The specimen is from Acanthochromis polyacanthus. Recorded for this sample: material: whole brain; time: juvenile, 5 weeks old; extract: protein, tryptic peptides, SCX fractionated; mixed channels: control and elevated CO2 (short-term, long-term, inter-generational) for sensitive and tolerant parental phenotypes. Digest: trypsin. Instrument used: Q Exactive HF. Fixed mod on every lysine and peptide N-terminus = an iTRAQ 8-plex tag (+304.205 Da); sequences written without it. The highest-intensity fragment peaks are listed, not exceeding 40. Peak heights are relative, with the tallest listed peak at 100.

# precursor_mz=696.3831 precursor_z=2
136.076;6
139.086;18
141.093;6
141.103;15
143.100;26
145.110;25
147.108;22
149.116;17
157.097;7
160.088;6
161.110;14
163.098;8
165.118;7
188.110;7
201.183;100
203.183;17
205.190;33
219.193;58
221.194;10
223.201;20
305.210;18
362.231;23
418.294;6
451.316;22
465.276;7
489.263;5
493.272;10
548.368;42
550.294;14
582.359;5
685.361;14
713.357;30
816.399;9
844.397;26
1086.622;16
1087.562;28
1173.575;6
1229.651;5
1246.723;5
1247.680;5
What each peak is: 451.316 y(1) +K | 548.368 y(2) +P | 362.231 b(1) +G | 493.272 b(2) +M | 550.294 b(3) +G | 713.357 b(4) +Y | 844.397 b(5) +M | 465.276 a(2) | 685.361 a(4) | 816.399 a(5) | 136.076 imm Y | 305.210 cleaved tag
First choice: GMGYMPK [99%]
Modified residues: only the fixed ones; Mass error: -3.3 ppm; Share of listed intensity explained: 31%; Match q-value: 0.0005; Measured neutral mass: 1390.752 Da